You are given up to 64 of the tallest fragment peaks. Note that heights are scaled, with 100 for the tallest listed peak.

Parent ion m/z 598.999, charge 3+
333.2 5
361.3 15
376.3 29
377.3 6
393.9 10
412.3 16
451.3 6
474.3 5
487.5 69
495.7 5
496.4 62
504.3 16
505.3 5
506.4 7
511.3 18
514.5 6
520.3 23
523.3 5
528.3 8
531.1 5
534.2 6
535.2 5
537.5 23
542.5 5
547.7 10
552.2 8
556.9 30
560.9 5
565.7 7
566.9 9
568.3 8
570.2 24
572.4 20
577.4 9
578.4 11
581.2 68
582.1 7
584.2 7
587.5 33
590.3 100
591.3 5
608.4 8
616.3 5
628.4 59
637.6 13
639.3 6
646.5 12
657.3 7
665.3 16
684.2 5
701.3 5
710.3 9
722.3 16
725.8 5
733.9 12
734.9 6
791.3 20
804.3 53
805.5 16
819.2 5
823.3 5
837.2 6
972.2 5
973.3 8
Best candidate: [+229.1629]-LNISFPATGC[+57.0215]Q[+0.9840]K[+229.1629]
Match confidence: 99%
Modified residues: a TMT 6/10/11-plex tag on the N-terminus, carbamidomethylation on C10, deamidation on Q11 and a TMT 6/10/11-plex tag on K12
Molecular formula: C74[13C]8H133N17[15N]2O23S
Intensity explained: 34%
Bonds covered: 7 of 11
Protein's organism: Homo sapiens
Order taken from the database: L1-S4, C10-Q11
Ions assigned: y(1) 376.3, y(3) 665.3, y(4) 722.3, y(5) 823.3, y(5)^2+ 412.3, y(7)^2+ 496.4, b(4) 657.3, b(5) 804.3, b(6)^2+ 451.3, b(8)^2+ 537.5, b(9)^2+ 565.7, b(11)^2+ 710.3, b(3)-H2O 552.2, b(4)-H2O 639.3, b(8)-H2O^2+ 528.3, b(9)-H2O^2+ 556.9, b(3) or y(8)^2+ 570.2, y(1) 13C 377.3, b(5) 13C 805.5

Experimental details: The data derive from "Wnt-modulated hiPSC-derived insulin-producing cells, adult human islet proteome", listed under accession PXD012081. The origin of the sample is Homo sapiens. Sample details: run type: fraction series; material: hiPSC-derived pancreatic endocrine cells and adult pancreatic islets (mixed in TMT pool); extract: basic pH reversed-phase peptide fraction. For digestion, trypsin was used. Fragment spectra were generated by CID and measured on Orbitrap Fusion. Expect fragment mass errors of up to 0.5 m/z.